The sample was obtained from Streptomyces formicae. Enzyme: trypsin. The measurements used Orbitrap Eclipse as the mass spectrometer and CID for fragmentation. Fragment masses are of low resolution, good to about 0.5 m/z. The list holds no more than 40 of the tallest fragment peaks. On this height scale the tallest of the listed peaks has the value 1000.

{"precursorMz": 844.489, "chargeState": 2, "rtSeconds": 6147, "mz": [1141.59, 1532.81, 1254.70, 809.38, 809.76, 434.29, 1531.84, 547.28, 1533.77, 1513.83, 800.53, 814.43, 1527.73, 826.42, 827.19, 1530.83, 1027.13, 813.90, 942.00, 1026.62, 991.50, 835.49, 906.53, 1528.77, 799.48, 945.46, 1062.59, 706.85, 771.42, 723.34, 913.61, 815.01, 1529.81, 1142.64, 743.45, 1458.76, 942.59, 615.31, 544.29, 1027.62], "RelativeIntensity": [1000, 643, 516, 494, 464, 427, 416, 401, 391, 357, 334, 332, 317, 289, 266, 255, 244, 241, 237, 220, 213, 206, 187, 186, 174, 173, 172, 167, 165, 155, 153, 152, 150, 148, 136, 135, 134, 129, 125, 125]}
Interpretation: (+304.21)-ELPVGLLLMAGDR
Confidence: 99%
Modifications: a TMTpro tag on the N-terminus
Molecular formula: C69[13C]7H131N17[15N]2O21S
Theoretical neutral mass: 1686.9663 Da
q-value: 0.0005
From protein: N-carbamoylputrescine amidase (KY5_6137c, A0A291QI86)
Protein positions: 419-431
Protein's organism: Streptomyces formicae
Measured neutral mass: 1686.963 Da
Order not shown by the fragments: P3-V4, L8-D12
Matched peaks:
ion	m/z
b1	434.29
b2	547.28
b4	743.45
b5	800.53
parent-18^2+	835.49
b6	913.61
y9	945.46
b7	1026.62
y11	1141.59
y11 iso1	1142.64
y12	1254.70
b12	1513.83